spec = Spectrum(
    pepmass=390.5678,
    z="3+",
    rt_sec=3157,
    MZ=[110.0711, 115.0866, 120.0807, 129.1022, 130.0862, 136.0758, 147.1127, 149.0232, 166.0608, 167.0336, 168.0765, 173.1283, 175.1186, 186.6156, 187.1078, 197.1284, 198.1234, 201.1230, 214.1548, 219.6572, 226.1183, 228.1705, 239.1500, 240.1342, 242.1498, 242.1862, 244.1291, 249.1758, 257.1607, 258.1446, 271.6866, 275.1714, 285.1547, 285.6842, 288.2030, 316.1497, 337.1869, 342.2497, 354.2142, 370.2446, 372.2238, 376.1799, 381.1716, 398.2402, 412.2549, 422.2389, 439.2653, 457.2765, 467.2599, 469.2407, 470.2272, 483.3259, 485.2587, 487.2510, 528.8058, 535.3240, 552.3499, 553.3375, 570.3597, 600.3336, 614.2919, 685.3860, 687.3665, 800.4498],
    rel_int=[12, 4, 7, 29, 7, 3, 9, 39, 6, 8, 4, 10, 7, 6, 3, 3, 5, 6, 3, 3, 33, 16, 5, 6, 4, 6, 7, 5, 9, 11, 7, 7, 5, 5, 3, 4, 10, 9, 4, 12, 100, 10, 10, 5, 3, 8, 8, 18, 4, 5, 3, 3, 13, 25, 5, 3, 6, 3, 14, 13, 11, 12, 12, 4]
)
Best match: IKQISIDPQK
Probability: 99%
Mods: none
Elemental formula: C52H92N14O16
Theoretical neutral mass: 1168.6816 Da
Explained intensity: 63%
Bond coverage: 9 of 9
Precursor neutral mass: 1168.682 Da
Fragment assignments:
372.22: y3
226.12: int(PQ)
129.10: y1-H2O
487.25: y4
457.28: int(KQIS)
570.36: b5
600.33: y5
370.24: b3
687.37: y6
258.14: y2-NH3
173.13: int(IS-CO)
257.16: y2-H2O
147.11: y1
342.25: a3
439.27: b8-H2O²⁺
275.17: y2
130.09: y1-NH3
244.13: y4²⁺
552.35: b5-H2O
201.12: int(IS)
242.19: b2
186.62: y3²⁺
469.24: y4-H2O
198.12: int(PQ-CO)
528.81: y9²⁺
285.68: b5²⁺
242.15: int(QI)
354.21: y3-H2O
316.15: int(SID)
800.45: y7
214.15: int(QI-CO)
470.23: y4-NH3
553.34: b5-NH3
483.33: b4

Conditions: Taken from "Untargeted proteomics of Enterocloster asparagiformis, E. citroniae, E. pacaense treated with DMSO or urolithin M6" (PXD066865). Recorded for this sample: material: cell lysate; treatment: vehicle (DMSO); time: 4 h. Peptides were generated by digestion with trypsin. For these measurements the instrument was Orbitrap Fusion.